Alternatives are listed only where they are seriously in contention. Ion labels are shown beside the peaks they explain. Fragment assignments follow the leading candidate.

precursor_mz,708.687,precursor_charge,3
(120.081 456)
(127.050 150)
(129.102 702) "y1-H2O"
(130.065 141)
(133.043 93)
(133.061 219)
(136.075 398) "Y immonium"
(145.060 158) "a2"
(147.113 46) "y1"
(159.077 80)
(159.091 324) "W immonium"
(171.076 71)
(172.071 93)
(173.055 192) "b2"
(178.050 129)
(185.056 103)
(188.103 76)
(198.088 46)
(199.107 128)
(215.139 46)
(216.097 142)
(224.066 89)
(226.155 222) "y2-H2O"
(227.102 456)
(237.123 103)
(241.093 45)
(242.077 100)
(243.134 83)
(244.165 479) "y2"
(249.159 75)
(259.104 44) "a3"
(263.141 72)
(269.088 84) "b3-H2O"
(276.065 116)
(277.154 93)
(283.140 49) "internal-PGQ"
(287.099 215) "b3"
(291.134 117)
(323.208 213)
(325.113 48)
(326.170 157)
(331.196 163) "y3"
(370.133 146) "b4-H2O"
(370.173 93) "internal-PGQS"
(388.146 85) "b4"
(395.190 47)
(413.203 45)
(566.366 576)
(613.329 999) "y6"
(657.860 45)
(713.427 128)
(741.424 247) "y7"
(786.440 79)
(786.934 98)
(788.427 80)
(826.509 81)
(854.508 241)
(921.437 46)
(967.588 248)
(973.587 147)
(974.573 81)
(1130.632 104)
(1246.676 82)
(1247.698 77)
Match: DGNTYLEWYLQKPGQSPK 90%
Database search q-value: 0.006
Measured neutral mass: 2123.039 Da
Stretches of unproven order: D1-G2, Y5-Q11, P13-Q15

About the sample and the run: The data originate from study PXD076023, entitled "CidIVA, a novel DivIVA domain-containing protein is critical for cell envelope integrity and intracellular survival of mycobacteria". Recorded for this sample: organism: Mycobacterium smegmatis; material: cell lysate immunoprecipitate; treatment: anti-FLAG pull-down; time: 12 h growth. Protein digestion was performed with trypsin. Spectra were recorded on orbitrap using HCD fragmentation.